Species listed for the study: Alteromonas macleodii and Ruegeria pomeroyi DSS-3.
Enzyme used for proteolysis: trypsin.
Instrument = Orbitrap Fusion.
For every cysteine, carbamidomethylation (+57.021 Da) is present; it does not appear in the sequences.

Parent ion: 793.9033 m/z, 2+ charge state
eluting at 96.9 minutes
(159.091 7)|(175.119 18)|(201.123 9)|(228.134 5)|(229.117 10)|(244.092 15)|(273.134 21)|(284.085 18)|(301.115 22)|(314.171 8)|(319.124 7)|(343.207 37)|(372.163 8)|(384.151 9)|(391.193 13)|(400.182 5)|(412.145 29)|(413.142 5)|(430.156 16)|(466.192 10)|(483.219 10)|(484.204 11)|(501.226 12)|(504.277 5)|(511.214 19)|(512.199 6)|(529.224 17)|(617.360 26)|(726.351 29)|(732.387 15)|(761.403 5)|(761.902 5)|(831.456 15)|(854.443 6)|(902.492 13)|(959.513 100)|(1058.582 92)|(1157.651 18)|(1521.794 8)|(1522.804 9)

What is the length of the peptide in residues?
Residues: 15.

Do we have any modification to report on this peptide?
Nope.

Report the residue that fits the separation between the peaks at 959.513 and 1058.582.
The gap amounts to 99.069; the matching residue is valine (V) at residue mass 99.068.

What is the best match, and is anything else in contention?
1. EGDQVVGAVDLISER (confidence 0.99)

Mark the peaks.
m/z 175.119: y1
m/z 201.123: int(IS)
m/z 228.134: int(QV)
m/z 229.117: int(DL)
m/z 244.092: int(DQ)
m/z 284.085: b3-H2O
m/z 301.115: int(GDQ)
m/z 391.193: y3
m/z 400.182: int(GDQV)
m/z 412.145: b4-H2O
m/z 430.156: b4
m/z 501.226: a5
m/z 504.277: y4
m/z 511.214: b5-H2O
m/z 512.199: b5-NH3
m/z 529.224: b5
m/z 617.360: y5
m/z 732.387: y6
m/z 831.456: y7
m/z 902.492: y8
m/z 959.513: y9
m/z 1058.582: y10
m/z 1157.651: y11
Likely also present: NWAELIKPTQLEVKPGNDPAR/3 at m/z 792.76, with y3 343.207, b3 372.163, y7 726.351, y8 854.443, y14 1521.794